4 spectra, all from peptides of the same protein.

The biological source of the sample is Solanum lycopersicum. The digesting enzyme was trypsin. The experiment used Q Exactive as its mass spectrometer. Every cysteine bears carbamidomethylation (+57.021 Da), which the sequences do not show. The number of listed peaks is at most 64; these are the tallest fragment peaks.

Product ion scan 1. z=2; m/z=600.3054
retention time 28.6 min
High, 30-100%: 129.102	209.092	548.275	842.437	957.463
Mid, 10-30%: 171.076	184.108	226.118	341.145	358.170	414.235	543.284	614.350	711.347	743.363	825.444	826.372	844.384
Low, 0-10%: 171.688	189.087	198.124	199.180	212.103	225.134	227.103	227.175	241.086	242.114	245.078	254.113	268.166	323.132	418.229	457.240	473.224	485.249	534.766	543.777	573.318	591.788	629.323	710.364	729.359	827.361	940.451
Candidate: NKDVNRPEDI (prob. 0.99)
Matched peaks: 473.224 y4 | 629.323 y5 | 743.363 y6 | 842.437 y7 | 957.463 y8 | 543.284 y9^2 | 358.170 b3 | 457.240 b4 | 534.766 b9^2 | 940.451 y8-NH3 | 225.134 b2-H2O | 226.118 b2-NH3 | 341.145 b3-NH3 | 710.364 b6-NH3 | 591.788 precursor-NH3^2 | 209.092 internal PE-H2O | 227.103 internal PE | 245.078 internal ED | 485.249 internal DVNR

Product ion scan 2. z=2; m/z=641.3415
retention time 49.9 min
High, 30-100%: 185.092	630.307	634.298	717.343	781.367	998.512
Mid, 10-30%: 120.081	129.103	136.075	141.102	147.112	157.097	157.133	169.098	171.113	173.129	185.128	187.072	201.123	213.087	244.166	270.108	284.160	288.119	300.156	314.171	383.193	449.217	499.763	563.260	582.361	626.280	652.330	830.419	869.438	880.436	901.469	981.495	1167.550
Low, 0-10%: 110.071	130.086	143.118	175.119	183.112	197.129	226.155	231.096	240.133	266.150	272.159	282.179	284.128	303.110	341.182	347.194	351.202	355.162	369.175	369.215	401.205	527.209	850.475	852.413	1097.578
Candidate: SPVPALSPADAEK (prob. 0.90)
Matched peaks: 147.112 y1 | 347.194 y3 | 630.307 y6 | 717.343 y7 | 830.419 y8 | 901.469 y9 | 998.512 y10 | 499.763 y10^2 | 1097.578 y11 | 185.092 b2 | 284.160 b3 | 129.103 y1-H2O | 130.086 y1-NH3 | 981.495 y10-NH3 | 266.150 b3-H2O | 157.097 a2 | 272.159 internal ALS | 282.179 internal PAL | 355.162 internal PADA | 369.215 internal PALS

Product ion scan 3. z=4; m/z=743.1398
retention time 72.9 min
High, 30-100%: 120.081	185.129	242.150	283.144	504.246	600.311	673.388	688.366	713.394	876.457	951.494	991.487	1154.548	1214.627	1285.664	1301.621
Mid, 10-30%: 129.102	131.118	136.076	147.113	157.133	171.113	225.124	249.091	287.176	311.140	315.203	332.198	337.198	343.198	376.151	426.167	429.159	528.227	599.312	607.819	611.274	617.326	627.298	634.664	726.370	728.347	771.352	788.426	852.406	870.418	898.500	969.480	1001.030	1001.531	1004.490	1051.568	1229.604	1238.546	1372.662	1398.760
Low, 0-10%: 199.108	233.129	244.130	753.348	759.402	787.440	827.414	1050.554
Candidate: IQTPTDDVVVPYDKLAPLSEDPAETKK (prob. 0.99)
Matched peaks: 147.113 y1 | 673.388 y6 | 337.198 y6^2 | 1004.490 y9 | 1214.627 y11 | 607.819 y11^2 | 1285.664 y12 | 1398.760 y13 | 951.494 y17^2 | 634.664 y17^3 | 1001.030 y18^2 | 876.457 y24^3 | 242.150 b2 | 343.198 b3 | 771.352 b7 | 870.418 b8 | 129.102 y1-H2O | 225.124 b2-NH3 | 753.348 b7-H2O | 852.406 b8-H2O | 315.203 a3 | 171.113 internal TP-CO | 199.108 internal TP | 244.130 internal DK | 376.151 internal PYD | 429.159 internal PTDD | 504.246 internal PYDK | 528.227 internal PTDDV | 617.326 internal PYDKL | 627.298 internal PTDDVV | 688.366 internal PYDKLA | 136.076 immonium Y | 1001.531 y18^2 M+1
Looks chimeric with: LAFYDYIGNNPAK (2+), giving 185.129 b2 | 332.198 b3 | 600.311 y6 | 713.394 y7 | 991.487 y9 | 1154.548 y10 | 1301.621 y11 | 1372.662 y12

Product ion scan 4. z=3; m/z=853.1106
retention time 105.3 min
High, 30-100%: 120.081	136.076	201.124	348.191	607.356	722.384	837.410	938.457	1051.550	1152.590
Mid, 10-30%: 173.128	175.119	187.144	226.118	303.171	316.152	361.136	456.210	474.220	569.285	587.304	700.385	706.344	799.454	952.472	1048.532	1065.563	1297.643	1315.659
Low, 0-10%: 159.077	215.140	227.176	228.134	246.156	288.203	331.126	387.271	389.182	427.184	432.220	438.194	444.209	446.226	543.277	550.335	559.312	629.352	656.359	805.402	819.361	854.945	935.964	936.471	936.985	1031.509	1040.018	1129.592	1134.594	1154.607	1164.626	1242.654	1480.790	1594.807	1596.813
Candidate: ASSDLLLVQSDLYTLTDDGYVIR (prob. 0.90)
Matched peaks: 175.119 y1 | 288.203 y2 | 387.271 y3 | 550.335 y4 | 607.356 y5 | 722.384 y6 | 837.410 y7 | 938.457 y8 | 1051.550 y9 | 1152.590 y10 | 1315.659 y11 | 159.077 b2 | 361.136 b4 | 474.220 b5 | 587.304 b6 | 700.385 b7 | 799.454 b8 | 1242.654 b12 | 1297.643 y11-H2O | 456.210 b5-H2O | 446.226 a5 | 559.312 a6 | 187.144 internal TL-CO | 215.140 internal TL | 227.176 internal LL | 228.134 internal VQ | 316.152 internal SDL | 331.126 internal QSD | 444.209 internal QSDL | 136.076 immonium Y

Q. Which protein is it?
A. UTP--glucose-1-phosphate uridylyltransferase (A0A3Q7GKC8).

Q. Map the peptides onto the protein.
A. SPVPALSPADAEK (2-14), IQTPTDDVVVPYDKLAPLSEDPAETKK (56-82), ASSDLLLVQSDLYTLTDDGYVIR (368-390), NKDVNRPEDI (468-477).

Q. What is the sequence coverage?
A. Coverage = 73/477 residues = 15%.